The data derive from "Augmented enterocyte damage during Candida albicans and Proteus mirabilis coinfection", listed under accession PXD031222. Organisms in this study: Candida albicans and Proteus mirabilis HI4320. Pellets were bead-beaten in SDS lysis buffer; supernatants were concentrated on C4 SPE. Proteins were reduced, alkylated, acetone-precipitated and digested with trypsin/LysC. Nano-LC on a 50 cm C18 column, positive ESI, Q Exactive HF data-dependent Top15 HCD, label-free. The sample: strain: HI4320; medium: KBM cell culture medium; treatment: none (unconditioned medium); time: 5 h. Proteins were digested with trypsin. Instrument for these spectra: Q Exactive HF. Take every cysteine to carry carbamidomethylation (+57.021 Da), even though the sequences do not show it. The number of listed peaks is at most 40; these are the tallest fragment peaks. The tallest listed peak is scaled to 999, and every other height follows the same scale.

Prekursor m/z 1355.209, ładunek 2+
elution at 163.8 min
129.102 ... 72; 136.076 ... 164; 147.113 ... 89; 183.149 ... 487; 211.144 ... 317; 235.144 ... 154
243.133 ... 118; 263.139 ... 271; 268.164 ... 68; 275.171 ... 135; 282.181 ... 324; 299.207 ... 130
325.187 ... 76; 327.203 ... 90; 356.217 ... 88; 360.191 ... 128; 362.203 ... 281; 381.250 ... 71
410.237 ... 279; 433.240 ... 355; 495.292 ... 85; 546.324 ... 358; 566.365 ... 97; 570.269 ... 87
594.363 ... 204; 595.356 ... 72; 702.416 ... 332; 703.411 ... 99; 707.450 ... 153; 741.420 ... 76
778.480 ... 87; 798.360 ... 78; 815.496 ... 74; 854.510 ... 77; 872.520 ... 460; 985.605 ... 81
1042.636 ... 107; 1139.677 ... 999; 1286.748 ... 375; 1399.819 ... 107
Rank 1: VYPIAQCNNSYIFPGIGLGVIASGAK (confidence 99%)
Modifications: only the fixed ones
Elemental formula: C124H193N31O35S
Theoretical neutral mass: 2708.3996 Da
Matched intensity: 82%
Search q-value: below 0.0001
Source protein: NAD-dependent malic enzyme (maeA, B4ESY2)
Species: Proteus mirabilis
Neutral mass: 2708.403 Da
Order taken from the database: V1-Y2, I4-Y11, P14-G15, G19-V20, G24-A25
Assigned peaks: 147.11 y1, 275.17 y3, 362.20 y4, 433.24 y5, 546.32 y6, 702.42 y8, 815.50 y9, 872.52 y10, 985.61 y11, 1139.68 y13, 1286.75 y14, 1399.82 y15, 263.14 b2, 360.19 b3, 129.10 y1-H2O, 854.51 y10-H2O, 235.14 a2, 183.15 internal PI-CO, 211.14 internal PI, 268.16 internal PGI, 282.18 internal PIA, 325.19 internal PGIG, 327.20 internal GLGV, 410.24 internal PIAQ, 495.29 internal PGIGLG, 570.27 internal PIAQC, 136.08 immonium Y